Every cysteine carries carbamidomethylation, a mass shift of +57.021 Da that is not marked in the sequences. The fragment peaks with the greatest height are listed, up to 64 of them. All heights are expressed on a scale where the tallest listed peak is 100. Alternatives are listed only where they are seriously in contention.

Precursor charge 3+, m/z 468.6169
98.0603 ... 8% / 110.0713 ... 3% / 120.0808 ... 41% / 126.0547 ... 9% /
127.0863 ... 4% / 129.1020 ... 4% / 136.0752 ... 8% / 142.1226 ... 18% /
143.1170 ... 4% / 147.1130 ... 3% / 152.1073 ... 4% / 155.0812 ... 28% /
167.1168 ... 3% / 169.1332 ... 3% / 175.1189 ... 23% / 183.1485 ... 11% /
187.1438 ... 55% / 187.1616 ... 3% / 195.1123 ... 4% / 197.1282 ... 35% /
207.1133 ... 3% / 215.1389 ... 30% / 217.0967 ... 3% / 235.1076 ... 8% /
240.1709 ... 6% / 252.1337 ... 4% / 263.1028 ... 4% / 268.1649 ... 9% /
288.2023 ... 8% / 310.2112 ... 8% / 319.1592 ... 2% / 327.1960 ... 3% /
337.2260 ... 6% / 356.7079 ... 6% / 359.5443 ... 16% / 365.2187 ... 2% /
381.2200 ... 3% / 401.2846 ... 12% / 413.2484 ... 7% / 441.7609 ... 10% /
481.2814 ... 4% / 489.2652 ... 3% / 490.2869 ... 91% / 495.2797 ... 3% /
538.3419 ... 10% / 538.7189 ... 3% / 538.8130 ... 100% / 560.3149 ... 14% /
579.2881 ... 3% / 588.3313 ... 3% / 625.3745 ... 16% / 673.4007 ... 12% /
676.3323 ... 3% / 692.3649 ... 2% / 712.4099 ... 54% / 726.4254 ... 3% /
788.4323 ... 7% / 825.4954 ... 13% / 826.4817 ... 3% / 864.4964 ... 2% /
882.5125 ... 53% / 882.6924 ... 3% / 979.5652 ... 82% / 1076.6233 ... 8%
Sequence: ITIPPGISSHILR [99%]
Molecular formula: C64H110N18O17 | Calculated monoisotopic mass: 1402.8296 Da | Backbone bonds with an ion: 11 of 12 | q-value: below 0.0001 | Source protein: Protein kinase domain-containing protein (DPMN_108067, A0A9D4K8C6) | Position in protein: 408-420 | Precursor neutral mass: 1402.829 Da
Explained peaks:
- 110.0713: imm H
- 127.0863: int. PG-CO
- 155.0812: int. PG
- 167.1168: int. PP-CO
- 175.1189: y1
- 187.1438: a2
- 195.1123: int. PP
- 197.1282: b2-H2O
- 215.1389: b2
- 252.1337: int. PPG
- 268.1649: int. PGI
- 288.2023: y2
- 310.2112: b3-H2O
- 356.7079: y6(2+)
- 359.5443: y10(3+)
- 365.2187: int. IPPG
- 401.2846: y3
- 413.2484: y7(2+)
- 441.7609: y8(2+)
- 481.2814: y9-H2O(2+)
- 490.2869: y9(2+)
- 538.3419: y4
- 538.8130: y10(2+)
- 579.2881: int. PGISSH
- 625.3745: y5
- 712.4099: y6
- 825.4954: y7
- 864.4964: y8-H2O
- 882.5125: y8
- 979.5652: y9
- 1076.6233: y10

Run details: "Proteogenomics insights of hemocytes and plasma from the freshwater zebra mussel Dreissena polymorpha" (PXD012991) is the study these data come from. Sample source (organism): Dreissena polymorpha. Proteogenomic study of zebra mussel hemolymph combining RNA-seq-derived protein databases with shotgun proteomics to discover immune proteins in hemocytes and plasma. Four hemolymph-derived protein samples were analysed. Digestion of the proteins employed trypsin. The instrument was Q Exactive.